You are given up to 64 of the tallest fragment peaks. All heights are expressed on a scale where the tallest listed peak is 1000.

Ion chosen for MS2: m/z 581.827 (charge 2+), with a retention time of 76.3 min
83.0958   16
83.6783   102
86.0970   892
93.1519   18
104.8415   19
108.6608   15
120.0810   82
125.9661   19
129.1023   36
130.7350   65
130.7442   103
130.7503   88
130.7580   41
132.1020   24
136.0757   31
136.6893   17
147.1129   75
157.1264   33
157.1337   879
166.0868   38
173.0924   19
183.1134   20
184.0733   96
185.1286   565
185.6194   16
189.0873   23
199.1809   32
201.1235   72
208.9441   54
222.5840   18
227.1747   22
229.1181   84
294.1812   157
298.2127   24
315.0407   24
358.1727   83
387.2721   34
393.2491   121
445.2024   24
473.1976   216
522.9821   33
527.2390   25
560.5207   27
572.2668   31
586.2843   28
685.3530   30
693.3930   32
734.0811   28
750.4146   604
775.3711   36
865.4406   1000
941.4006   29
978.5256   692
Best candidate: ALLDGSNVVFK
Certainty: 99%
Molecular formula: C53H87N13O16
Theoretical neutral mass: 1161.6394 Da
Intensity explained: 79%
Cleavages seen: 7 of 10
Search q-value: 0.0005
Source protein: Prefoldin subunit 6 (PFDN6, O15212)
Neutral mass: 1161.639 Da
Fragment ions: 86.0970 -> immonium L/I; 120.0810 -> immonium F; 129.1023 -> y1-18; 147.1129 -> y1; 157.1337 -> a2; 185.1286 -> b2; 199.1809 -> internal LL-28; 201.1235 -> internal LD-28; 227.1747 -> internal LL; 229.1181 -> internal LD; 294.1812 -> y2; 298.2127 -> b3; 358.1727 -> internal GSNV; 393.2491 -> y3; 693.3930 -> y6; 750.4146 -> y7; 865.4406 -> y8; 978.5256 -> y9

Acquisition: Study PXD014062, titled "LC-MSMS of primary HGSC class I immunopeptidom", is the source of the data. The specimen is from Homo sapiens. The sample: material: ovarian tumor tissue; clinical group: high-grade serous ovarian carcinoma; extract: MHC class I immunoprecipitated peptides (W6/32). The peptides were measured without protease digestion. Acquisition was done on Q Exactive HF.